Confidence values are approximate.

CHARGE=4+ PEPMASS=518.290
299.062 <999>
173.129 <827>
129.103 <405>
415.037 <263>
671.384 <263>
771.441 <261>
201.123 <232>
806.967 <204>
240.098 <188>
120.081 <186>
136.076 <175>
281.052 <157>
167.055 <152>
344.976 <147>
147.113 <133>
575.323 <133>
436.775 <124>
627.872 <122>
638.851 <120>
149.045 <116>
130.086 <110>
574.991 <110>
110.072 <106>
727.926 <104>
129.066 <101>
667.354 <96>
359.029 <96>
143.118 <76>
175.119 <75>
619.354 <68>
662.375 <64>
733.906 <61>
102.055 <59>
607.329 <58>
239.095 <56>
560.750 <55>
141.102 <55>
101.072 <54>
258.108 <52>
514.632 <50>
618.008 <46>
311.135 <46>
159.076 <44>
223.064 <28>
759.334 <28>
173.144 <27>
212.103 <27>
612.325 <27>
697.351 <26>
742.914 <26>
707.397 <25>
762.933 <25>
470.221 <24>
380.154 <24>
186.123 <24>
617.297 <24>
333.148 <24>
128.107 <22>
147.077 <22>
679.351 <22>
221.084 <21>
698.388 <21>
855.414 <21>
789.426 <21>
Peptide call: SLEQASLSPLGDRRPSTKK
Estimated probability: 90%
PTMs: none
Chemical formula: C87H152N28O30
Neutral mass: 2069.131 Da
Residues whose order the peaks leave open: S1-L2, E3-Q4, P9-D12, R13-K18
Fragment matches:
| m/z | ion |
|---|---|
| 101.072 | imm(Q) |
| 102.055 | imm(E) |
| 129.103 | y1-H2O |
| 130.086 | y1-NH3 |
| 147.113 | y1 |
| 173.129 | a2 |
| 201.123 | b2 |
| 436.775 | y7²⁺ |
| 514.632 | y14³⁺ |
| 619.354 | y11-NH3²⁺ |
| 627.872 | y11²⁺ |
| 662.375 | y12-H2O²⁺ |
| 671.384 | y12²⁺ |
| 727.926 | y13²⁺ |
| 762.933 | y14-NH3²⁺ |
| 771.441 | y14²⁺ |
| 806.967 | y15²⁺ |

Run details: The sample derives from Homo sapiens. Conditions of this sample: material: peripheral blood mononuclear cells; treatment: inflammatory stimulation plus dexamethasone; extract: cytoplasmic proteins. The digestion used trypsin. The method of fragmentation was HCD.